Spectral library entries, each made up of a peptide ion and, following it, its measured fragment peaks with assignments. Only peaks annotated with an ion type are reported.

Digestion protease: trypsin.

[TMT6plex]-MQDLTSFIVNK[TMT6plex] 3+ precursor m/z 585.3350
120.081 (rel. 100.0) = imm(F)
207.113 (rel. 6.7) = int. SF-28
230.170 (rel. 89.5) = intact tag
235.107 (rel. 4.8) = int. SF
361.209 (rel. 11.0) = b1
376.275 (rel. 64.7) = y1
473.291 (rel. 8.5) = y2-17
489.268 (rel. 8.6) = b2
490.318 (rel. 52.8) = y2
589.386 (rel. 52.8) = y3
604.294 (rel. 65.3) = b3
702.468 (rel. 11.8) = y4
717.378 (rel. 17.1) = b4
800.412 (rel. 7.9) = b5-18
818.425 (rel. 13.6) = b5
887.447 (rel. 27.8) = b6-18
905.456 (rel. 18.3) = b6
1024.526 (rel. 4.8) = a7
1034.512 (rel. 4.9) = b7-18
1052.516 (rel. 6.1) = b7
Reliability: secure

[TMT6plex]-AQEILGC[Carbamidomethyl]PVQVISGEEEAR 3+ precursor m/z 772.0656
133.043 (rel. 25.4) = imm(C(cam))
158.092 (rel. 10.1) = y1-17
169.133 (rel. 83.3) = int. PV-28
175.119 (rel. 32.3) = y1
197.128 (rel. 32.6) = int. PV
200.139 (rel. 13.4) = int. VQ-28
228.134 (rel. 15.5) = int. VQ
230.170 (rel. 78.6) = intact tag
246.155 (rel. 33.1) = y2
259.092 (rel. 7.5) = int. EE
301.207 (rel. 10.1) = b1
325.186 (rel. 56.8) = int. PVQ
375.197 (rel. 13.8) = y3
429.265 (rel. 13.8) = b2
504.241 (rel. 16.0) = y4
530.315 (rel. 7.4) = a3
558.307 (rel. 77.2) = b3
633.285 (rel. 8.0) = y5
643.401 (rel. 15.9) = a4
671.390 (rel. 100.0) = b4
690.303 (rel. 28.0) = y6
777.335 (rel. 56.2) = y7
784.473 (rel. 45.1) = b5
841.496 (rel. 52.6) = b6
890.419 (rel. 52.4) = y8
973.531 (rel. 22.9) = a7
989.489 (rel. 29.4) = y9
1001.528 (rel. 44.4) = b7
1117.549 (rel. 19.5) = y10
1313.669 (rel. 9.7) = y12
Reliability: secure

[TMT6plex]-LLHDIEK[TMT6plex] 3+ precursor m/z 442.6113
110.071 (rel. 100.0) = imm(H)
223.155 (rel. 1.3) = int. LH-28
230.169 (rel. 24.6) = intact tag
251.150 (rel. 1.1) = int. LH
253.092 (rel. 5.4) = int. HD
297.201 (rel. 19.3) = b3^2+
315.258 (rel. 10.6) = a1
343.253 (rel. 39.8) = b1
354.714 (rel. 25.2) = b4^2+
366.176 (rel. 1.8) = int. LHD
376.274 (rel. 23.2) = y1
428.342 (rel. 5.9) = a2
456.337 (rel. 57.1) = b2
487.306 (rel. 5.6) = y2-18
492.291 (rel. 6.8) = y6^2+
505.316 (rel. 26.8) = y2
565.401 (rel. 1.1) = a3
593.394 (rel. 3.1) = b3
618.400 (rel. 10.5) = y3
708.422 (rel. 7.6) = b4
733.427 (rel. 6.5) = y4
Reliability: secure

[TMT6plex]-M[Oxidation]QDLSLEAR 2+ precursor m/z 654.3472
112.087 (rel. 5.0) = imm(R-17)
158.092 (rel. 11.2) = y1-17
175.119 (rel. 32.4) = y1
229.129 (rel. 7.0) = y2-17
230.170 (rel. 39.6) = intact tag
246.156 (rel. 55.6) = y2
441.265 (rel. 3.3) = b2-64
556.292 (rel. 32.4) = b3-64
575.312 (rel. 5.5) = y5
620.292 (rel. 5.0) = b3
622.345 (rel. 100.0) = precursor-64^2+
669.373 (rel. 5.7) = b4-64
688.398 (rel. 27.8) = y6
756.409 (rel. 14.8) = b5-64
869.492 (rel. 10.5) = b6-64
931.481 (rel. 6.0) = y8
998.536 (rel. 11.8) = b7-64
Reliability: secure

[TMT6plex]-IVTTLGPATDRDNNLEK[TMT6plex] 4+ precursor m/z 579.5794
141.102 (rel. 16.7) = int. PA-28
155.081 (rel. 16.2) = int. GP
169.097 (rel. 8.2) = int. PA
187.144 (rel. 5.2) = int. TL-28
215.139 (rel. 5.7) = int. TL
226.119 (rel. 5.0) = int. GPA
230.170 (rel. 93.1) = intact tag
315.259 (rel. 20.8) = a1
343.254 (rel. 56.4) = b1
376.275 (rel. 74.8) = y1
442.322 (rel. 42.7) = b2
487.308 (rel. 12.4) = y2-18
505.318 (rel. 72.1) = y2
525.359 (rel. 25.8) = b3-18
543.370 (rel. 46.3) = b3
559.312 (rel. 24.2) = y7^2+
600.392 (rel. 17.0) = y3-18
616.424 (rel. 13.5) = a4
616.826 (rel. 9.1) = y8^2+
618.402 (rel. 14.7) = y3
626.407 (rel. 68.0) = b4-18
644.417 (rel. 100.0) = b4
658.837 (rel. 5.4) = y9-17^2+
667.348 (rel. 33.8) = y9^2+
693.862 (rel. 6.2) = y10-18^2+
694.355 (rel. 14.5) = y10-17^2+
702.867 (rel. 48.1) = y10^2+
732.443 (rel. 5.5) = y4
739.490 (rel. 9.5) = b5-18
742.882 (rel. 6.0) = y11-17^2+
751.392 (rel. 59.6) = y11^2+
757.504 (rel. 13.8) = b5
771.390 (rel. 8.2) = y12-17^2+
771.895 (rel. 8.6) = y12-17^2+ iso1
779.903 (rel. 37.1) = y12^2+
792.430 (rel. 4.8) = b13^2+
814.523 (rel. 30.7) = b6
836.448 (rel. 8.0) = y13^2+
846.483 (rel. 6.9) = y5
849.452 (rel. 5.4) = b14^2+
849.957 (rel. 7.3) = b14^2+ iso1
Reliability: secure

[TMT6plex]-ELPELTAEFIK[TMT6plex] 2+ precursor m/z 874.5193
120.081 (rel. 6.7) = imm(F)
227.102 (rel. 10.0) = int. PE
230.169 (rel. 88.4) = intact tag
302.133 (rel. 3.3) = int. TAE
331.216 (rel. 28.3) = a1
340.185 (rel. 8.8) = int. LPE
359.211 (rel. 100.0) = b1
376.274 (rel. 52.7) = y1
441.232 (rel. 3.3) = int. PELT
444.300 (rel. 25.8) = a2
472.295 (rel. 49.8) = b2
489.357 (rel. 13.7) = y2
569.348 (rel. 3.9) = b3
636.426 (rel. 21.1) = y3
638.874 (rel. 3.8) = y9^2+
641.313 (rel. 4.0) = int. PELTAE
670.394 (rel. 6.2) = a4
698.390 (rel. 16.8) = b4
765.470 (rel. 11.1) = y4
783.477 (rel. 5.4) = a5
811.474 (rel. 9.0) = b5
836.506 (rel. 9.9) = y5
912.522 (rel. 5.9) = b6
937.553 (rel. 9.6) = y6
983.551 (rel. 3.4) = b7
1050.635 (rel. 5.1) = y7
1112.599 (rel. 8.4) = b8
1179.676 (rel. 3.4) = y8
1259.669 (rel. 3.7) = b9
1276.731 (rel. 15.4) = y9
Reliability: secure